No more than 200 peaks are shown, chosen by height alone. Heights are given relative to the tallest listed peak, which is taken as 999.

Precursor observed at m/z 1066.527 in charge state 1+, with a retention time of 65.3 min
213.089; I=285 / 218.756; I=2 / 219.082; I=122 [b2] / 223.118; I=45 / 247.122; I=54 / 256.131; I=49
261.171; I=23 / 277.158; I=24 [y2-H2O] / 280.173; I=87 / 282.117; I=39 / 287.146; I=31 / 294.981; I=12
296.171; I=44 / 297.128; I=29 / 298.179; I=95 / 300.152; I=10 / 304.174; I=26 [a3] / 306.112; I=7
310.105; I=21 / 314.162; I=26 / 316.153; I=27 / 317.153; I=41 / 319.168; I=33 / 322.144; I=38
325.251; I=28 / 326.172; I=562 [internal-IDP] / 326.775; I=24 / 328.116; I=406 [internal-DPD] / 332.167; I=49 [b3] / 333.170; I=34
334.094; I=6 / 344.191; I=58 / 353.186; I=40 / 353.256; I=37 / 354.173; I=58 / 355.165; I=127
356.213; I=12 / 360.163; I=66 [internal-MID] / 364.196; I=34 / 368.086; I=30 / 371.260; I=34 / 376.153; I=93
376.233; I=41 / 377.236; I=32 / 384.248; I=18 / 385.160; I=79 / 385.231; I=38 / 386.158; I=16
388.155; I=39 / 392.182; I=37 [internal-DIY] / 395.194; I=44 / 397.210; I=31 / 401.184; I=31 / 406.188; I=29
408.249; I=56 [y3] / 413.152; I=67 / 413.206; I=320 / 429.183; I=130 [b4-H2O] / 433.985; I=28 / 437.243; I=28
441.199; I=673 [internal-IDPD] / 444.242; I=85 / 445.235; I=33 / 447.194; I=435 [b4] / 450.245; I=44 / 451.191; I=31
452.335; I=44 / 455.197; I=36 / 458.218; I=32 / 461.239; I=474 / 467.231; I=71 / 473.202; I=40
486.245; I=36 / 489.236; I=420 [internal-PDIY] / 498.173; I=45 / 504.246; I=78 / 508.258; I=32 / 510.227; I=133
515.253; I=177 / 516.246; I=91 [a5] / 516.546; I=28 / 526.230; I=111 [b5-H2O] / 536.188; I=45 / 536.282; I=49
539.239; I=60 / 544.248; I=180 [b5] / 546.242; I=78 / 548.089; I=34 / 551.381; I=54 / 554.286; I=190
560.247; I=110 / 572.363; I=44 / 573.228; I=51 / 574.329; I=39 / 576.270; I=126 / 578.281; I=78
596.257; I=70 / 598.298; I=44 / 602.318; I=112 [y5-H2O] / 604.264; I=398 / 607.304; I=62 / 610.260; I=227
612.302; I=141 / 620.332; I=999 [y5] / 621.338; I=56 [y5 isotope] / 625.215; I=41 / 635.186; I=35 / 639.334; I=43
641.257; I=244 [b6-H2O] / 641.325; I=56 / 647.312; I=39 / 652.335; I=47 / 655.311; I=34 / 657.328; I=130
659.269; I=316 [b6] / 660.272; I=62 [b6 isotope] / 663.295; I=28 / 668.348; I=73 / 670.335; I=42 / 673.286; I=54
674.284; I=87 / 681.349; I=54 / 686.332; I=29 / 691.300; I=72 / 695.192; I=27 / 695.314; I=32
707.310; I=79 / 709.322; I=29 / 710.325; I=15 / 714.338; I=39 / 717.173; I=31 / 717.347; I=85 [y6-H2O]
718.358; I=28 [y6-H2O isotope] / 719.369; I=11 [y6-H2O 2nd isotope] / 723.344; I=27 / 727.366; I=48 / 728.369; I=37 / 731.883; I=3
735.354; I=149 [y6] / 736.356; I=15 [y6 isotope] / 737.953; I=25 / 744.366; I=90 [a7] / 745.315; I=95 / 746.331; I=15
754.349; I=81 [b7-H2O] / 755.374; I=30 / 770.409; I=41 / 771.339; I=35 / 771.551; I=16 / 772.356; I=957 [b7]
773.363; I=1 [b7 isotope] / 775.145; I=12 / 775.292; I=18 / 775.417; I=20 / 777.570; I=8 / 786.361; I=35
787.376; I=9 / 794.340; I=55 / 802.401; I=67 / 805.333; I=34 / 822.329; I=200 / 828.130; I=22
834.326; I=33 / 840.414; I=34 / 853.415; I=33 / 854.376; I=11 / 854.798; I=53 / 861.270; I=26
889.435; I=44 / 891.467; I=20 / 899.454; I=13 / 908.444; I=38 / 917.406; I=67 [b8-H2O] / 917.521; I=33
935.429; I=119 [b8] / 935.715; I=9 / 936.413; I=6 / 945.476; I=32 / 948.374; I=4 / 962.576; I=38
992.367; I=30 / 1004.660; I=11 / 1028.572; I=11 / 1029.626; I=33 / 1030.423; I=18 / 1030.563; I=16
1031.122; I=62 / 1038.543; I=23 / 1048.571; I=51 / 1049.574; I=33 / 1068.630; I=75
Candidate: SMIDPDIYL
Probability: 99%
Other contenders: none
Molecular formula: C48H75N9O16S | Monoisotopic mass: 1065.5052 Da | Backbone bonds with an ion: 7 of 8 | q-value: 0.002 | Taxon: Homo sapiens

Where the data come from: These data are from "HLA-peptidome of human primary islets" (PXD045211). The sample was obtained from Homo sapiens. Conditions of this sample: material: pancreatic islets; clinical group: non-diabetic donor; treatment: none (untreated); extract: HLA class I-bound peptides (W6/32 immunoprecipitation). The peptides under study were measured in the absence of a protease digestion step. The spectra were recorded on timsTOF SCP.